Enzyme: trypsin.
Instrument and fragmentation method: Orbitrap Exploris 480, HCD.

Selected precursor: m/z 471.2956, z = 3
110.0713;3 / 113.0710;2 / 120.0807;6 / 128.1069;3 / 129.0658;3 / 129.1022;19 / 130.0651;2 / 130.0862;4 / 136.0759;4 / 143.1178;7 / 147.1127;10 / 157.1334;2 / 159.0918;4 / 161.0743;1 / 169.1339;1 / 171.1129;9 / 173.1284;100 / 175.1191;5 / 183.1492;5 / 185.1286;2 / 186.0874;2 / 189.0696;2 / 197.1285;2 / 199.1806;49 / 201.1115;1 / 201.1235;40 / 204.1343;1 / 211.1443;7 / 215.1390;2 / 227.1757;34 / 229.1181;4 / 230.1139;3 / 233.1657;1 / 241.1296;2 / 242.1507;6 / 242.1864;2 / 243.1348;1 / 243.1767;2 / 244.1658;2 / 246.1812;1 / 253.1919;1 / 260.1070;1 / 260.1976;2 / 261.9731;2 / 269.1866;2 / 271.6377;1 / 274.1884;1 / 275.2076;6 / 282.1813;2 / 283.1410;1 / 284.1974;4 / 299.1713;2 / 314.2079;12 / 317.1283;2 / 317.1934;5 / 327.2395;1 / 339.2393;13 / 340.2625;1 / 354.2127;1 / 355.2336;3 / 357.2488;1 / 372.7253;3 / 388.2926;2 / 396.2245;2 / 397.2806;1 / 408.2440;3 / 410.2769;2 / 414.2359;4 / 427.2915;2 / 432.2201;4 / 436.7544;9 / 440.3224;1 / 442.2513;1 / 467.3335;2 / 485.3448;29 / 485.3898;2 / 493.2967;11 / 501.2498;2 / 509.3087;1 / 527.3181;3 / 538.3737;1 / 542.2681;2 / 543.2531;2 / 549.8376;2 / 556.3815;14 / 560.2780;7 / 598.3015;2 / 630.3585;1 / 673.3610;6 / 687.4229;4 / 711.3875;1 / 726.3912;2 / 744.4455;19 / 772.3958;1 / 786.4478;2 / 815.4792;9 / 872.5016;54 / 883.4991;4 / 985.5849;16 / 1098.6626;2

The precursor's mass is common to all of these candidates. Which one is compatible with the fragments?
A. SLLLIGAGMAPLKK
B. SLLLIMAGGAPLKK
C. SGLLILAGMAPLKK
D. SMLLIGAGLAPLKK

Pick A, SLLLIGAGMAPLKK. Matched ions (b and y): 20 for A, 15 for B, 11 for C and 6 for D.

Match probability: 99%
Ions assigned: a2 = 173.13 | y9 = 872.50 | LL-CO internal = 199.18 | b2 = 201.12 | LL internal = 227.18 | y4 = 485.34 | y1-H2O = 129.10 | y7 = 744.45 | y10 = 985.58 | y5 = 556.38 | PLK internal = 339.24 | b3 = 314.21 | y10++ = 493.30 | y1 = 147.11 | y8 = 815.48 | IG internal = 171.11 | y9++ = 436.75 | PL internal = 211.14 | IG-CO internal = 143.12 | y2 = 275.21 | IGA internal = 242.15 | PL-CO internal = 183.15 | y6 = 687.42 | LIG internal = 284.20 | y1-NH3 = 130.09 | y8++ = 408.24 | LIGA internal = 355.23 | GA internal = 129.07 | y7++ = 372.73 | APLK internal = 410.28 | y11++ = 549.84 | APL internal = 282.18 | IGAG internal = 299.17 | y3 = 388.29 | y4++ = 243.18 | GAGM internal = 317.13 | b4 = 427.29 | GAG internal = 186.09 | GM internal = 189.07 | LK internal = 242.19 | y11 = 1098.66 | y4-H2O = 467.33 | LLIG internal = 397.28 | GM-CO internal = 161.07 | AGM internal = 260.11
Probably mixed in: IATQIPLLQDAAR, charge 3, m/z 470.61; its peaks: y1 = 175.12 | b2 = 185.13 | y3 = 317.19 | b4 = 414.24 | y4 = 432.22 | b5 = 527.32 | y5 = 560.28 | y6 = 673.36 | y7 = 786.45 | y8 = 883.50